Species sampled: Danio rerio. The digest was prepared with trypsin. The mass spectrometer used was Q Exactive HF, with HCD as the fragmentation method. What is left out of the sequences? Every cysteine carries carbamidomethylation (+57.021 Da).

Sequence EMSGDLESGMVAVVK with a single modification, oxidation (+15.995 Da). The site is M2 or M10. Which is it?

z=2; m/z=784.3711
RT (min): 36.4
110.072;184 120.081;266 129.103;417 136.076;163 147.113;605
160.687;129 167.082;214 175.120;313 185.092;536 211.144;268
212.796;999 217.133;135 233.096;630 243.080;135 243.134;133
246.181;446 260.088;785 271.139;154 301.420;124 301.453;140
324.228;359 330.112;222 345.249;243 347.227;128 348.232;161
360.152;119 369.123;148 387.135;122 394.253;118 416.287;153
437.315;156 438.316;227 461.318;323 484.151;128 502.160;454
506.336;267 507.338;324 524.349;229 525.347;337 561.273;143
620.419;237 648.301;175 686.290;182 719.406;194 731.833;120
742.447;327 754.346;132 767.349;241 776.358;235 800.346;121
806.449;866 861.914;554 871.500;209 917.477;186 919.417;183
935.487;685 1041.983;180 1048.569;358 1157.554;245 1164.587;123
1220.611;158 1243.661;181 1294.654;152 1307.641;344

site: M10 | peptide: EMSGDLESGM[Oxidation]VAVVK. Checked against y8 at 806.449, y9 at 935.487 and y10 at 1048.569: M10 fits, no fit for M2.

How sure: 99%
Assignments:
- y1-18, 129.103
- y1, 147.113
- a2, 233.096
- b2-18, 243.080
- y2, 246.181
- internal-SGD, 260.088
- b3-18, 330.112
- y3, 345.249
- b4-18, 387.135
- y4, 416.287
- b5-18, 502.160
- y7, 719.406
- y8-64, 742.447
- y8, 806.449
- y9-18, 917.477
- y9, 935.487
- y10, 1048.569
- y12, 1220.611
- y13, 1307.641